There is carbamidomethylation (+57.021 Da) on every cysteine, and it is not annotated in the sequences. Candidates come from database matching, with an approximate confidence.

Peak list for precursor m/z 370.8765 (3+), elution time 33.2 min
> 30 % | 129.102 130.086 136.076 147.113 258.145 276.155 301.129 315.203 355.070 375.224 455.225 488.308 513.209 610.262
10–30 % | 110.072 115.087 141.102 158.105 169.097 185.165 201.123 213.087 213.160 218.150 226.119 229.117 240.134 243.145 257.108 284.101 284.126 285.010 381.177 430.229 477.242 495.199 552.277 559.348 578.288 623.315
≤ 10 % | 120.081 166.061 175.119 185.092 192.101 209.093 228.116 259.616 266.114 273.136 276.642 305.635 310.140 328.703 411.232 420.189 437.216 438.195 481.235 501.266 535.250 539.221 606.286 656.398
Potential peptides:
1) NKPDPAIVEK, 99%
Modified residues: none; Molecular formula: C49H83N13O16; Intensity explained: 47%; Cleavages seen: 7 of 9; Order taken from the database: N1-K2, P3-D4
Assigned peaks: y1 (147.113), y2 (276.155), y3 (375.224), y4 (488.308), y5 (559.348), y6 (656.398), y6++ (328.703), b2 (243.145), b4 (455.225), b4++ (228.116), b5 (552.277), b5++ (276.642), b6 (623.315), y1-H2O (129.102), y1-NH3 (130.086), y2-H2O (258.145), b2-NH3 (226.119), b4-H2O (437.216), b4-NH3 (438.195), b5-NH3 (535.250), b6-NH3 (606.286), int. DPA (284.126), int. PDP (310.140), int. PDPA (381.177)

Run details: The proteins underwent trypsin digestion. MS2 fragmentation method: HCD.